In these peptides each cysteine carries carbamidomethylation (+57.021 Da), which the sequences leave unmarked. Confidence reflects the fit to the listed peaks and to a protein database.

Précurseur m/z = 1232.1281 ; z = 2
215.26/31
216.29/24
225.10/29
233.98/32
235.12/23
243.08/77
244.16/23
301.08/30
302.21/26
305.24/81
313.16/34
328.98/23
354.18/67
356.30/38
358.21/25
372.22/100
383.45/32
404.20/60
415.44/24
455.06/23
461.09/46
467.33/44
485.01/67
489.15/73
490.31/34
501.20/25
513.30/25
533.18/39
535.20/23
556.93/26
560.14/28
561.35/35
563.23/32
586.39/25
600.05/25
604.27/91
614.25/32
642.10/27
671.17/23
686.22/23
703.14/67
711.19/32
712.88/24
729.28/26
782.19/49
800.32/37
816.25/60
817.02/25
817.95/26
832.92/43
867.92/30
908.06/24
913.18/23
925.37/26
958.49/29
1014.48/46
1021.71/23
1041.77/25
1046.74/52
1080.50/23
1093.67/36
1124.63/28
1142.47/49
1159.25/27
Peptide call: EIELEDAFENMGAK(+70.04)LVAEVASK
Reliability: 85%
PTMs: butyrylation on K14 | Molecular formula: C108H175N25O38S | Backbone bonds with an ion: 15 of 21 | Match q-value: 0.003 | Protein match: Chaperonin GroEL (groEL, P28598) | Protein's organism: Bacillus subtilis | Observed mass: 2462.242 Da
What each peak is:
225.10	b2-H2O
233.98	y2
243.08	b2
305.24	y3
372.22	b3
404.20	y4
485.01	b4
533.18	y5
604.27	y6
614.25	b5
686.22	y7-NH3
703.14	y7
711.19	b6-H2O
729.28	b6
782.19	b7-H2O
800.32	b7
816.25	y8
867.92	y16++
925.37	y17++
1014.48	y9
1046.74	y19++
1124.63	y11-H2O
1142.47	y11

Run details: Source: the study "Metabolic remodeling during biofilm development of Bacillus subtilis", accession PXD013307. Source species: Bacillus subtilis subsp. subtilis NCIB 3610 = ATCC 6051 = DSM 10. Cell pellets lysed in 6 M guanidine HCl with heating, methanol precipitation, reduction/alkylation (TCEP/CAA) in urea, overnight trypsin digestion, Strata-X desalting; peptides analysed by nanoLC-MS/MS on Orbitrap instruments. Experimental condition: strain: NCIB 3610; material: pellicle biofilm cells; time: 28 h. Protease: trypsin. Tandem mass spectra were obtained by HCD. Fragments were measured at unit resolution, so match them within 0.5 m/z.